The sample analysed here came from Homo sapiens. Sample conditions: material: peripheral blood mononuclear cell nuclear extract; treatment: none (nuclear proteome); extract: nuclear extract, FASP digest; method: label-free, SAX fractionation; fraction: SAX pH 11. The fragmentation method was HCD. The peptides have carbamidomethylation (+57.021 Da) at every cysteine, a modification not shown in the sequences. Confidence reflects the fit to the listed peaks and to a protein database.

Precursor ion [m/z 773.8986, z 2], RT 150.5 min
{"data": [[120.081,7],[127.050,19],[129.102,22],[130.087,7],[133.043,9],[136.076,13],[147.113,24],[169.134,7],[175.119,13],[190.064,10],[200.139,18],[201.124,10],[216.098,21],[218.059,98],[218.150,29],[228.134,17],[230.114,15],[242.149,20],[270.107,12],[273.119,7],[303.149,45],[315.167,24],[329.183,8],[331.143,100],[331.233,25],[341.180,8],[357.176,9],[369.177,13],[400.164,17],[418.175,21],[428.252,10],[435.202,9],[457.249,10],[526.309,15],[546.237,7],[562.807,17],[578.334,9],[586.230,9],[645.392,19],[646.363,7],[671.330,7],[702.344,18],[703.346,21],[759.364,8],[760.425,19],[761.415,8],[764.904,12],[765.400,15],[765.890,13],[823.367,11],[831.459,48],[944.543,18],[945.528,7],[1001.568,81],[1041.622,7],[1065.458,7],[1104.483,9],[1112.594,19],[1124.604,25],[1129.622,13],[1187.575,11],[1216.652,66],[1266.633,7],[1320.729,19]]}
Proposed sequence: CGISQGLADNTVIAK
Probability correct: 99%
Modifications: only the fixed ones | Molecular formula: C64H111N19O23S | Calculated monoisotopic mass: 1545.7821 Da | Precursor error: +0.4 ppm | Matched intensity: 68% | Bonds covered: 11 of 14 | Source protein: Threonine--tRNA ligase 1, cytoplasmic (TARS1, P26639) | Position in protein: 107-121 | Taxon: Homo sapiens | Neutral mass: 1545.783 Da | Order not fixed by the main ion series: C1-G2, N10-V12
Annotated peaks:
147.113	y1
218.150	y2
331.233	y3
645.392	y6
760.425	y7
831.459	y8
944.543	y9
1001.568	y10
1129.622	y11
1216.652	y12
218.059	b2
331.143	b3
418.175	b4
546.237	b5
129.102	y1-18
130.087	y1-17
200.139	y2-18
201.124	y2-17
1112.594	y11-17
400.164	b4-18
586.230	b6-17
133.043	a1
190.064	a2
303.149	a3
216.098	internal-SQ
242.149	internal-GLA
273.119	internal-SQG
315.167	internal-NTV
329.183	internal-ISQ
357.176	internal-GLAD
428.252	internal-NTVI